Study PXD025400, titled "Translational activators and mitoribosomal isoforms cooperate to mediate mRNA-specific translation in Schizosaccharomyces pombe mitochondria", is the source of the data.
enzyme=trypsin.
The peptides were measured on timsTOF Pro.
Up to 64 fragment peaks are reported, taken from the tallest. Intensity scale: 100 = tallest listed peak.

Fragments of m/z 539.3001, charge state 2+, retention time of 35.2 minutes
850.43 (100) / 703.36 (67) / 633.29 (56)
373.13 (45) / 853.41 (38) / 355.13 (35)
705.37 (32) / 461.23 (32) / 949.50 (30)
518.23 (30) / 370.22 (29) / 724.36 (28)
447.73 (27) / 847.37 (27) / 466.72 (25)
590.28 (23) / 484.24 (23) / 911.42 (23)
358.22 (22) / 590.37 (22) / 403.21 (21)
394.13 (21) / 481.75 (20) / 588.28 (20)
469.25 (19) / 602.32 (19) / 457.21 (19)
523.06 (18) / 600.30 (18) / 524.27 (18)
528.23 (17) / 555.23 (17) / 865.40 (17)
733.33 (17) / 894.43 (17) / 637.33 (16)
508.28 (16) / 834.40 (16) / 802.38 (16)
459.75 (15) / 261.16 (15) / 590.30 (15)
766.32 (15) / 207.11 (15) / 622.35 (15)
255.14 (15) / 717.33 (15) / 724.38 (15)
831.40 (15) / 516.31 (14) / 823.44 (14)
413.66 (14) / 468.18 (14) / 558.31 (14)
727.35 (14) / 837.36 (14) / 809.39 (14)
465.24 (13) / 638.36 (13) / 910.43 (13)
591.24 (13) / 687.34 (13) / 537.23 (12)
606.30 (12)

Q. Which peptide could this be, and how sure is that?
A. KVFLEENAK
Confidence in the match: 99%

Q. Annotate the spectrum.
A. [(358.22, "b3-NH3+"), (461.23, "y4+"), (590.28, "y5+"), (703.36, "y6+"), (850.43, "y7+"), (949.50, "y8+")]

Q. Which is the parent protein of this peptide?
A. Protein arg11, mitochondrial (arg11, P31318), residues 164 to 172.

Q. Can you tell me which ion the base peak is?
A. m/z 850.43, ion y7+, the last 7 residues (FLEENAK), charge 1+.

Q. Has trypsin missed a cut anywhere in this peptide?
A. 1: after K1.

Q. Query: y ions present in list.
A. y4, y5, y6, y7 and y8.